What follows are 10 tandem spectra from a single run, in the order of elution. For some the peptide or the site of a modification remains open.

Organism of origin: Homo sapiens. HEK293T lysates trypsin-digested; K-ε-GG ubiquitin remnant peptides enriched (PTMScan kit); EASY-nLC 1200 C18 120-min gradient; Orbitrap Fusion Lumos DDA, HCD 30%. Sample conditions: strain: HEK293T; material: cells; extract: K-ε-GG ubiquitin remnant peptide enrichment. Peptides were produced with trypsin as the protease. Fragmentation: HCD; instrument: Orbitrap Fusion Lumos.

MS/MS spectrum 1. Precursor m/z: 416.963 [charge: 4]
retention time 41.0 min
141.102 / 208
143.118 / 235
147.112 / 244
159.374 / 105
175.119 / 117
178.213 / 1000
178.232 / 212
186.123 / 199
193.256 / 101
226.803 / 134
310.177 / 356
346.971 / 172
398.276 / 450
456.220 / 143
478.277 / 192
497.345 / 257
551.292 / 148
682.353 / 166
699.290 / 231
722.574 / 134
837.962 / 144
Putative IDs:
1. KAVVVC(cam)PK(gg)DEDYK - high, 90%
Annotated peaks:
141.102 / 208 "b3-H2O 2+"
143.118 / 235 "?"
147.112 / 244 "y1"
159.374 / 105 "?"
175.119 / 117 "?"
178.213 / 1000 "?"
178.232 / 212 "?"
186.123 / 199 "?"
193.256 / 101 "?"
226.803 / 134 "?"
310.177 / 356 "y2"
346.971 / 172 "?"
398.276 / 450 "b4"
456.220 / 143 "y10 3+"
478.277 / 192 "?"
497.345 / 257 "b5"
551.292 / 148 "?"
682.353 / 166 "?"
699.290 / 231 "internal-PK(gg)DED"
722.574 / 134 "?"
837.962 / 144 "?"

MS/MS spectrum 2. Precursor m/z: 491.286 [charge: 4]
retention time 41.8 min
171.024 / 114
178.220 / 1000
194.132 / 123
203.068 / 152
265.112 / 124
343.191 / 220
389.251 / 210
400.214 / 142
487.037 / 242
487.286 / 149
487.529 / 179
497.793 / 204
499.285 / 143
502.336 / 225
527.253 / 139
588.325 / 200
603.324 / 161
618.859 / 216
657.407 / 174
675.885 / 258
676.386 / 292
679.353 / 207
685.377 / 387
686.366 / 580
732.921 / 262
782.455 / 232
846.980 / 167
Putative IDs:
1. KAAEVLNK(gg)HSLSGRPLK - high, 90%
Annotated peaks:
171.024 / 114 "?"
178.220 / 1000 "?"
194.132 / 123 "?"
203.068 / 152 "?"
265.112 / 124 "?"
343.191 / 220 "?"
389.251 / 210 "?"
400.214 / 142 "b4"
487.037 / 242 "precursor-NH3 4+"
487.286 / 149 "precursor-NH3 4+ isotope"
487.529 / 179 "?"
497.793 / 204 "y9 2+"
499.285 / 143 "b5"
502.336 / 225 "?"
527.253 / 139 "?"
588.325 / 200 "y15 3+"
603.324 / 161 "?"
618.859 / 216 "y10 2+"
657.407 / 174 "y6"
675.885 / 258 "y11 2+"
676.386 / 292 "y11 2+ isotope"
679.353 / 207 "?"
685.377 / 387 "?"
686.366 / 580 "?"
732.921 / 262 "?"
782.455 / 232 "?"
846.980 / 167 "?"

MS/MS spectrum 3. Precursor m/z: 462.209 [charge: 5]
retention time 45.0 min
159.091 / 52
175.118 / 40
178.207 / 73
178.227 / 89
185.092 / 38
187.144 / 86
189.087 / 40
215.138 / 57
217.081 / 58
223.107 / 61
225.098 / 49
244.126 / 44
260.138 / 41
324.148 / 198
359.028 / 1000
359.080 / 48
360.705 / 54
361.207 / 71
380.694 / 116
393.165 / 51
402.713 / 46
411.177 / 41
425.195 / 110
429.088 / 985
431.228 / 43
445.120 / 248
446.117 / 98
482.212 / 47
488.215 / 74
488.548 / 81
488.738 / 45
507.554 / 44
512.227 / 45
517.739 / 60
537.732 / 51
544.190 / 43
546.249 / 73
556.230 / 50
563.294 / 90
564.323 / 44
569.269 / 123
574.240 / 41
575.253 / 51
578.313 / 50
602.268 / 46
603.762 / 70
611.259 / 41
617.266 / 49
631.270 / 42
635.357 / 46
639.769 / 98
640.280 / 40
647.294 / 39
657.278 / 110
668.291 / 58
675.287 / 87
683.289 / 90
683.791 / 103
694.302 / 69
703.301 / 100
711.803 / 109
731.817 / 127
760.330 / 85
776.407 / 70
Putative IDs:
1. LTWHSYPSEDDDK(gg)KDDKN - very low, 35%
2. LTWHSYPSEDDDKKDDK(gg)N - very low, 30%
3. LTWHSYPSEDDDKK(gg)DDKN - very low, 20%
Positional isomers that this scan does not fully resolve.
Annotated peaks for the leading candidate:
159.091 / 52 "imm(W)"
175.118 / 40 "?"
178.207 / 73 "?"
178.227 / 89 "?"
185.092 / 38 "?"
187.144 / 86 "a2"
189.087 / 40 "?"
215.138 / 57 "b2"
217.081 / 58 "?"
223.107 / 61 "?"
225.098 / 49 "?"
244.126 / 44 "y2-NH3"
260.138 / 41 "?"
324.148 / 198 "?"
359.028 / 1000 "?"
359.080 / 48 "?"
360.705 / 54 "?"
361.207 / 71 "?"
380.694 / 116 "?"
393.165 / 51 "?"
402.713 / 46 "?"
411.177 / 41 "?"
425.195 / 110 "?"
429.088 / 985 "?"
431.228 / 43 "y6 2+"
445.120 / 248 "?"
446.117 / 98 "?"
482.212 / 47 "?"
488.215 / 74 "?"
488.548 / 81 "?"
488.738 / 45 "y7 2+"
507.554 / 44 "?"
512.227 / 45 "?"
517.739 / 60 "?"
537.732 / 51 "y8-NH3 2+"
544.190 / 43 "?"
546.249 / 73 "y8 2+"
556.230 / 50 "?"
563.294 / 90 "?"
564.323 / 44 "?"
569.269 / 123 "?"
574.240 / 41 "?"
575.253 / 51 "?"
578.313 / 50 "?"
602.268 / 46 "y5-NH3"
603.762 / 70 "y9 2+"
611.259 / 41 "?"
617.266 / 49 "?"
631.270 / 42 "?"
635.357 / 46 "?"
639.769 / 98 "?"
640.280 / 40 "?"
647.294 / 39 "?"
657.278 / 110 "b11-H2O 2+"
668.291 / 58 "y10 2+"
675.287 / 87 "?"
683.289 / 90 "?"
683.791 / 103 "?"
694.302 / 69 "?"
703.301 / 100 "y11-NH3 2+"
711.803 / 109 "y11 2+"
731.817 / 127 "?"
760.330 / 85 "y12 2+"
776.407 / 70 "?"

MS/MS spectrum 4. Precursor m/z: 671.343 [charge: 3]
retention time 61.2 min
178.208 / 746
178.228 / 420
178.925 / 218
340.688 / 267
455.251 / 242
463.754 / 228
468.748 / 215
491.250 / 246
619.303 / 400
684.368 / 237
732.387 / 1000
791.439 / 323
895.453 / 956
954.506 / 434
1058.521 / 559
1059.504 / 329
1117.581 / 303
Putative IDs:
1. KYGK(gg)SLYYYIQQDTK - low, 45%
2. K(gg)YGKSLYYYIQQDTK - low, 45%
Positional isomers that this scan does not fully resolve.
Annotated peaks for the leading candidate:
178.208 / 746 "?"
178.228 / 420 "?"
178.925 / 218 "?"
340.688 / 267 "?"
455.251 / 242 "?"
463.754 / 228 "?"
468.748 / 215 "b7-H2O 2+"
491.250 / 246 "y4"
619.303 / 400 "y5"
684.368 / 237 "?"
732.387 / 1000 "y6"
791.439 / 323 "b6"
895.453 / 956 "y7"
954.506 / 434 "b7"
1058.521 / 559 "y8"
1059.504 / 329 "?"
1117.581 / 303 "b8"

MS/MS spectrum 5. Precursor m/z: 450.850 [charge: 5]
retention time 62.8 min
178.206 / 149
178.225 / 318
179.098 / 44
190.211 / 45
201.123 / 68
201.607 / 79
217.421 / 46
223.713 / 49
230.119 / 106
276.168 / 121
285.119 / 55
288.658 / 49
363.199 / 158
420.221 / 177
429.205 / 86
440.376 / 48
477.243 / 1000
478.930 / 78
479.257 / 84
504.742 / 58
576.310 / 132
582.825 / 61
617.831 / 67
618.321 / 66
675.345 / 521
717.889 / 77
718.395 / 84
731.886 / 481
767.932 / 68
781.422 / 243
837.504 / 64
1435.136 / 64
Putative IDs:
1. DAK(gg)LDKAQIHDLVLVGGSTR - high, 85%
2. DAKLDK(gg)AQIHDLVLVGGSTR - very low, 15%
Positional isomers that this scan does not fully resolve.
Annotated peaks for the leading candidate:
178.206 / 149 "?"
178.225 / 318 "?"
179.098 / 44 "?"
190.211 / 45 "?"
201.123 / 68 "?"
201.607 / 79 "y4-H2O 2+"
217.421 / 46 "?"
223.713 / 49 "?"
230.119 / 106 "y5-H2O 2+"
276.168 / 121 "y2"
285.119 / 55 "?"
288.658 / 49 "y6 2+"
363.199 / 158 "y3"
420.221 / 177 "y4"
429.205 / 86 "b3"
440.376 / 48 "?"
477.243 / 1000 "y5"
478.930 / 78 "?"
479.257 / 84 "?"
504.742 / 58 "?"
576.310 / 132 "y6"
582.825 / 61 "?"
617.831 / 67 "b10 2+"
618.321 / 66 "?"
675.345 / 521 "b11 2+"
717.889 / 77 "?"
718.395 / 84 "?"
731.886 / 481 "b12 2+"
767.932 / 68 "?"
781.422 / 243 "b13 2+"
837.504 / 64 "?"
1435.136 / 64 "?"

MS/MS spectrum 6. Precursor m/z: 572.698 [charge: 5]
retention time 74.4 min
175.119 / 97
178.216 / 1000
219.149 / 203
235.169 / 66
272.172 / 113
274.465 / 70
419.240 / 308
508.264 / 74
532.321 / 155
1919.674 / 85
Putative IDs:
1. FVQLEGAHPLEK(gg)SKWEGNYLFPR - very low, 35%
2. FVQLEGAHPLEKSK(gg)WEGNYLFPR - very low, 25%
Positional isomers that this scan does not fully resolve.
Annotated peaks for the leading candidate:
175.119 / 97 "y1"
178.216 / 1000 "?"
219.149 / 203 "a2"
235.169 / 66 "?"
272.172 / 113 "y2"
274.465 / 70 "?"
419.240 / 308 "y3"
508.264 / 74 "?"
532.321 / 155 "y4"
1919.674 / 85 "?"

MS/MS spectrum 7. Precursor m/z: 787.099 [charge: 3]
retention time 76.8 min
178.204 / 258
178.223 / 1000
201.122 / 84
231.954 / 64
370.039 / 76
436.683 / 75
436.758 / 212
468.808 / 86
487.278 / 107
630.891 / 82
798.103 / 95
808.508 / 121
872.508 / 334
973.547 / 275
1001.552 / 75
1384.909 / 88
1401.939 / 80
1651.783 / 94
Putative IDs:
1. TVK(gg)SVGMIAGGTGITPM(ox)LQVIR - low, 60%
Annotated peaks:
178.204 / 258 "?"
178.223 / 1000 "?"
201.122 / 84 "b2"
231.954 / 64 "?"
370.039 / 76 "?"
436.683 / 75 "?"
436.758 / 212 "y7 2+"
468.808 / 86 "?"
487.278 / 107 "y8 2+"
630.891 / 82 "?"
798.103 / 95 "?"
808.508 / 121 "y7-CH4SO"
872.508 / 334 "y7"
973.547 / 275 "y8"
1001.552 / 75 "b9"
1384.909 / 88 "?"
1401.939 / 80 "?"
1651.783 / 94 "?"

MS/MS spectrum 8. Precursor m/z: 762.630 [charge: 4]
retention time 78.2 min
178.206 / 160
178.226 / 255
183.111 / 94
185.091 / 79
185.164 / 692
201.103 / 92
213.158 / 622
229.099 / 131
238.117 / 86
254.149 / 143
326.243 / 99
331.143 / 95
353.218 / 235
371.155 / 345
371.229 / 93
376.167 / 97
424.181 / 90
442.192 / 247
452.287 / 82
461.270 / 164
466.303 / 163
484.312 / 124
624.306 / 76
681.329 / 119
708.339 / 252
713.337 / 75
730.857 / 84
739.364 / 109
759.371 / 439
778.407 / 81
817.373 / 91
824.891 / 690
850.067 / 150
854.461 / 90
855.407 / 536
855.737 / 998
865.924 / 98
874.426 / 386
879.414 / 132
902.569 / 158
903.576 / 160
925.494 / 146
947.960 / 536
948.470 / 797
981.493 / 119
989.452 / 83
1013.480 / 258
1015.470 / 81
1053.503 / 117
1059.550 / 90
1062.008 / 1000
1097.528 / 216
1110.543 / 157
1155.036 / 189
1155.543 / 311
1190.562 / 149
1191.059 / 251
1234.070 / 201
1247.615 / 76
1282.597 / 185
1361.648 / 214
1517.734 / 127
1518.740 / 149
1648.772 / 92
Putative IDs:
1. VIISAPSADAPMFVMGVNHEK(gg)YDNSLK - very high, 99%
Annotated peaks:
178.206 / 160 "?"
178.226 / 255 "?"
183.111 / 94 "?"
185.091 / 79 "internal-PS"
185.164 / 692 "a2"
201.103 / 92 "?"
213.158 / 622 "b2"
229.099 / 131 "internal-PM"
238.117 / 86 "?"
254.149 / 143 "?"
326.243 / 99 "b3"
331.143 / 95 "?"
353.218 / 235 "?"
371.155 / 345 "internal-PSAD"
371.229 / 93 "?"
376.167 / 97 "internal-PMF"
424.181 / 90 "?"
442.192 / 247 "internal-PSADA"
452.287 / 82 "?"
461.270 / 164 "y4"
466.303 / 163 "b5-H2O"
484.312 / 124 "b5"
624.306 / 76 "y9 2+"
681.329 / 119 "y10 2+"
708.339 / 252 "y17 3+"
713.337 / 75 "?"
730.857 / 84 "y11 2+"
739.364 / 109 "y6"
759.371 / 439 "y12 2+"
778.407 / 81 "?"
817.373 / 91 "?"
824.891 / 690 "y13 2+"
850.067 / 150 "?"
854.461 / 90 "b9"
855.407 / 536 "y22 3+"
855.737 / 998 "y22 3+ isotope"
865.924 / 98 "y14-NH3 2+"
874.426 / 386 "y14 2+"
879.414 / 132 "?"
902.569 / 158 "?"
903.576 / 160 "?"
925.494 / 146 "b10"
947.960 / 536 "y15 2+"
948.470 / 797 "?"
981.493 / 119 "y7"
989.452 / 83 "?"
1013.480 / 258 "y16 2+"
1015.470 / 81 "?"
1053.503 / 117 "y17-NH3 2+"
1059.550 / 90 "?"
1062.008 / 1000 "y17 2+"
1097.528 / 216 "y18 2+"
1110.543 / 157 "y8"
1155.036 / 189 "y19 2+"
1155.543 / 311 "y19 2+ isotope"
1190.562 / 149 "y20 2+"
1191.059 / 251 "y20 2+ isotope"
1234.070 / 201 "y21 2+"
1247.615 / 76 "y9"
1282.597 / 185 "y22 2+"
1361.648 / 214 "y10"
1517.734 / 127 "y12"
1518.740 / 149 "y12 isotope"
1648.772 / 92 "y13"

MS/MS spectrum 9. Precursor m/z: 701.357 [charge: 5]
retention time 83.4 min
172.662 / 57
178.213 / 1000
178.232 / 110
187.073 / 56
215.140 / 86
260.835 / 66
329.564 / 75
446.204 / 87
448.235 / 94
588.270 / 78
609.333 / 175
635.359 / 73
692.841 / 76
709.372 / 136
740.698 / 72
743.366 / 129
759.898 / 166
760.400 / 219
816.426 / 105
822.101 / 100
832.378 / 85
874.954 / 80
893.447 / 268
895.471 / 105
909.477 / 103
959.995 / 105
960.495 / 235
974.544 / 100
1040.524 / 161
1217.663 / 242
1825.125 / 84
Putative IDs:
1. GETHQGIGLFPSNFVTADLTAEPEMIKTEK(gg)K - low, 50%
2. GETHQGIGLFPSNFVTADLTAEPEMIK(gg)TEKK - very low, 35%
3. GETHQGIGLFPSNFVTADLTAEPEMIKTEKK(gg) - very low, 5%
Positional isomers that this scan does not fully resolve.
Annotated peaks for the leading candidate:
172.662 / 57 "?"
178.213 / 1000 "?"
178.232 / 110 "?"
187.073 / 56 "b2"
215.140 / 86 "internal-LT"
260.835 / 66 "?"
329.564 / 75 "?"
446.204 / 87 "internal-FPSN"
448.235 / 94 "?"
588.270 / 78 "?"
609.333 / 175 "y9 2+"
635.359 / 73 "?"
692.841 / 76 "?"
709.372 / 136 "y11 2+"
740.698 / 72 "?"
743.366 / 129 "b14 2+"
759.898 / 166 "y12 2+"
760.400 / 219 "y19 3+"
816.426 / 105 "y13 2+"
822.101 / 100 "?"
832.378 / 85 "?"
874.954 / 80 "?"
893.447 / 268 "b9"
895.471 / 105 "?"
909.477 / 103 "y15 2+"
959.995 / 105 "y16 2+"
960.495 / 235 "y16 2+ isotope"
974.544 / 100 "y7-NH3"
1040.524 / 161 "b10"
1217.663 / 242 "y9"
1825.125 / 84 "?"

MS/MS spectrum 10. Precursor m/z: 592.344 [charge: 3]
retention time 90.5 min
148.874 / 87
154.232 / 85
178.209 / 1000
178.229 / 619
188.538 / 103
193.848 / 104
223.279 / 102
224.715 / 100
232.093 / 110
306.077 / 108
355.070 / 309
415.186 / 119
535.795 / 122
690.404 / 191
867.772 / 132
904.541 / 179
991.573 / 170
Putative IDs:
1. EVLSK(gg)LSTLVETTLK - low, 60%
Annotated peaks:
148.874 / 87 "?"
154.232 / 85 "?"
178.209 / 1000 "?"
178.229 / 619 "?"
188.538 / 103 "?"
193.848 / 104 "?"
223.279 / 102 "?"
224.715 / 100 "?"
232.093 / 110 "?"
306.077 / 108 "?"
355.070 / 309 "?"
415.186 / 119 "?"
535.795 / 122 "?"
690.404 / 191 "y6"
867.772 / 132 "?"
904.541 / 179 "y8"
991.573 / 170 "y9"